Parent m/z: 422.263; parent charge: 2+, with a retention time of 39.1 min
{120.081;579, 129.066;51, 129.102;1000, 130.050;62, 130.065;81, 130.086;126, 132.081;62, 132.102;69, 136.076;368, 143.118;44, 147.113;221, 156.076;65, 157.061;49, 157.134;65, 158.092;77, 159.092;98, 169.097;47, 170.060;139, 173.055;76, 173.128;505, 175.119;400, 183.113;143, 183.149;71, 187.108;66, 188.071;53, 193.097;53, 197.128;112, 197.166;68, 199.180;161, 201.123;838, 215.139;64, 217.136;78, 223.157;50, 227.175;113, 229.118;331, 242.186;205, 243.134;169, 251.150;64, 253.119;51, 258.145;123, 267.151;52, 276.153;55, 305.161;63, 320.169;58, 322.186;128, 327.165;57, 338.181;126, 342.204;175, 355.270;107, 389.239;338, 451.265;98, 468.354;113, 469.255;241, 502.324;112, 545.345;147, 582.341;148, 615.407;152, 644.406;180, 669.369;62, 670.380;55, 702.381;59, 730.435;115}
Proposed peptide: LDLLLEK
Posterior probability: 90%
Formula: C39H70N8O12
Calculated monoisotopic mass: 842.5113 Da
Bonds covered: 6 of 6
Fragment matches: [(129.102, "y1-H2O"), (130.086, "y1-NH3"), (147.113, "y1"), (201.123, "a2"), (229.118, "b2"), (258.145, "y2-H2O"), (276.153, "y2"), (342.204, "b3"), (389.239, "y3"), (502.324, "y4"), (615.407, "y5"), (730.435, "y6")]

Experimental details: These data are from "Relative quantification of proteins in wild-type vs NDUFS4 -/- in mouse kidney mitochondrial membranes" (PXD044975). Biological source: Mus musculus. The sample: material: kidney mitochondrial membranes; genotype: Ndufs4 knockout (-/-); health: Leigh syndrome model; time: age 4-5 weeks. The proteins had been digested by trypsin. Tandem mass spectra were obtained on Q Exactive HF by means of HCD fragmentation.